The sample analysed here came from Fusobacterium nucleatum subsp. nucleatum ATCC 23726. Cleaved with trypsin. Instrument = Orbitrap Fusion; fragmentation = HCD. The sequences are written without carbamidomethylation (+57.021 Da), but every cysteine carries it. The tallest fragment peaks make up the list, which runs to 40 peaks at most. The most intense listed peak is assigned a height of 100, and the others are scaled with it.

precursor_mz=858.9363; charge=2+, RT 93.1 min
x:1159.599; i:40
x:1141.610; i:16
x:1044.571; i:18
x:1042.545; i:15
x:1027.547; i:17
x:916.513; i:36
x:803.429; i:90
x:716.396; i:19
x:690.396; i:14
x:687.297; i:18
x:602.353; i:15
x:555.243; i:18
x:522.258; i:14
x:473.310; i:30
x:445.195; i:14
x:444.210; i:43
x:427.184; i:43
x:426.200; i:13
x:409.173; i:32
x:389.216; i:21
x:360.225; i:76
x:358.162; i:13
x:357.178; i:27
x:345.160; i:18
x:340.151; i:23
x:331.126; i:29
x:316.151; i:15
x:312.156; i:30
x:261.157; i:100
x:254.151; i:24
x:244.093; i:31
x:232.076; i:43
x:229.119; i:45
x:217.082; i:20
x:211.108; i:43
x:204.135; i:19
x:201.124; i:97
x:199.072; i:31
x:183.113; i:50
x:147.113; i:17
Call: EVESLDQISNEIVGGK (confidence 99%)
Mods: none
Precursor mass error: +0.2 ppm
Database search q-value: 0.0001
From protein: MORN repeat protein (HMPREF0397_0542, D5RBF7)
Protein positions: 26-41
Species: Fusobacterium nucleatum
Peak identities:
ion	m/z
y3	261.157
a2	201.124
y8	803.429
y4	360.225
b2	229.119
b4-H2O	427.184
b2-H2O	211.108
internal-SLDQ	444.210
y11	1159.599
y9	916.513
internal-DQ	244.093
internal-ES-H2O	199.072
y5	473.310
internal-SNE	331.126
internal-LDQ	357.178
b3-H2O	340.151
internal-ES	217.082
y7	716.396
y2	204.135
y10	1044.571
y1	147.113
y10-NH3	1027.547
y6	602.353
internal-VES	316.151
b4	445.195
b3	358.162